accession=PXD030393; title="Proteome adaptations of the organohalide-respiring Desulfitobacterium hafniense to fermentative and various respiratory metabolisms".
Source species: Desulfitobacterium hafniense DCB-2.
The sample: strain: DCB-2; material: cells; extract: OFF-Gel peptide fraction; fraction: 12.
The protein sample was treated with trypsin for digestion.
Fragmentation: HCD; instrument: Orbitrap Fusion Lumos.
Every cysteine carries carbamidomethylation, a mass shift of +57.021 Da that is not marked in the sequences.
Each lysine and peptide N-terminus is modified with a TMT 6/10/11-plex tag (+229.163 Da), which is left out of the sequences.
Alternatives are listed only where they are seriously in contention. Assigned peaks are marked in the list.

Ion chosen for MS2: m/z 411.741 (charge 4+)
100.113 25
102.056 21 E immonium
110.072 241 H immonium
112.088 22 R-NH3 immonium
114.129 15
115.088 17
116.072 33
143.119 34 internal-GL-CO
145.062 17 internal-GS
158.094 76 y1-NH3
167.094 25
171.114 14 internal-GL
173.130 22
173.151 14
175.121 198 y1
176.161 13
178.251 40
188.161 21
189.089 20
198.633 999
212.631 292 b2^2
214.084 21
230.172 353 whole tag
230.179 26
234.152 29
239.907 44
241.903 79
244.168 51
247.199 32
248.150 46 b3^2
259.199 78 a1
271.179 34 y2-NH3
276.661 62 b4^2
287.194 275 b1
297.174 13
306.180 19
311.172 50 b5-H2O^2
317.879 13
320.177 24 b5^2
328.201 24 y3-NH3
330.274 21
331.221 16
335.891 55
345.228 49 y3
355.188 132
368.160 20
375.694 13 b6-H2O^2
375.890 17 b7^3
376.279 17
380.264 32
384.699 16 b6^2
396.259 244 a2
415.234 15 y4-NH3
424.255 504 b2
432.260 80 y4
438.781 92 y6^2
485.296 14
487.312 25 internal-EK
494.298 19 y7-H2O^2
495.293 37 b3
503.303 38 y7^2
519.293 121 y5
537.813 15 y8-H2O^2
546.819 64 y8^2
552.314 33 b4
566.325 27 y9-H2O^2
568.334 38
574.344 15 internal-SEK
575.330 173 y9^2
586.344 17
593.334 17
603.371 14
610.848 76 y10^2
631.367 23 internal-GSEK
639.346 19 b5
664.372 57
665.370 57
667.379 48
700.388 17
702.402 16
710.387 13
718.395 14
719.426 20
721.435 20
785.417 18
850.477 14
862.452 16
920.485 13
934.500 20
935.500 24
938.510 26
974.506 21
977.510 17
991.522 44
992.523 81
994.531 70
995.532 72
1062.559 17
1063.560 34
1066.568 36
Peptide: GHAGSEKSSGLR
Confidence in the match: almost certain, 99%
Modified residues: only the fixed ones
Bond coverage: 10 of 11
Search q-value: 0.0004
From protein: Small ribosomal subunit protein uS19 (rpsS, B8G1X0)
Position in protein: 82-93
Species: Desulfitobacterium hafniense
Neutral mass: 1642.935 Da
Order not shown by the fragments: G10-L11